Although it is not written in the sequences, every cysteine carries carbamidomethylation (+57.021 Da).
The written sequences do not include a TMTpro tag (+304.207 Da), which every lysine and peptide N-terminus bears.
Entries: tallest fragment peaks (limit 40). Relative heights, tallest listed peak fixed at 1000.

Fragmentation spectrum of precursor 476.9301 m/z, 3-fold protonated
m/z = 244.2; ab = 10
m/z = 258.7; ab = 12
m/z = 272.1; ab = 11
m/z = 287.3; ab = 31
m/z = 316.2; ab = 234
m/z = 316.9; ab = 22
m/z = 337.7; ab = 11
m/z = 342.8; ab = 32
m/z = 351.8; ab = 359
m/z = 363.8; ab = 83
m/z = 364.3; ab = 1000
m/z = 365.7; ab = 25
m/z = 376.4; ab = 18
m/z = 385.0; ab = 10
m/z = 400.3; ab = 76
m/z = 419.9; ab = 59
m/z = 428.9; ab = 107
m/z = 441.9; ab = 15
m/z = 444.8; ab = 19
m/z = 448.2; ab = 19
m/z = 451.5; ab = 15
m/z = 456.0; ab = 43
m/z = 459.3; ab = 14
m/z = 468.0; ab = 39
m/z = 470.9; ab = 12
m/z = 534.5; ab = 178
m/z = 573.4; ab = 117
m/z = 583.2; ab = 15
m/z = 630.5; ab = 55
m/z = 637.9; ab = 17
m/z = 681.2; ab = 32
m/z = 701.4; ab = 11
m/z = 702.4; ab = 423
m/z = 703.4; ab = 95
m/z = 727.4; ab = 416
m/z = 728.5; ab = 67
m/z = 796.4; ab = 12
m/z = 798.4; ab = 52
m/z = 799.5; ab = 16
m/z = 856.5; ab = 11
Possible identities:
- ATGPAPGPSVDR (0.99)
Modified residues: only the fixed ones | Error: -0.6 ppm | Cleavages seen: 5 of 11 | Protein: Microtubule-associated protein 6 (Map6, Q7TSJ2) | Species: Mus musculus | Measured neutral mass: 1427.768 Da | Order not fixed by the main ion series: A1-G3, P8-R12
Labelled peaks: 364.3 (y7^2), 702.4 (b5), 727.4 (y7), 351.8 (b5^2), 534.5 (b3), 573.4 (y5), 428.9 (b7^2), 703.4 (b5 M+1), 728.5 (y7 M+1), 419.9 (b7-H2O^2), 630.5 (y6), 798.4 (y8), 468.0 (y10-H2O^2), 287.3 (y5^2)

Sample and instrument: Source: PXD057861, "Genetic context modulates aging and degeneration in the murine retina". Taxonomy: Mus musculus. Conditions of this sample: material: retina; mixed conditions: nine mouse strains at 4, 12 and 18 months, both sexes, plus pooled carrier channel. The proteins had been digested by trypsin. The peptide ions were fragmented by CID; the mass spectrometer was Orbitrap Eclipse. Fragment tolerance: 0.5 m/z.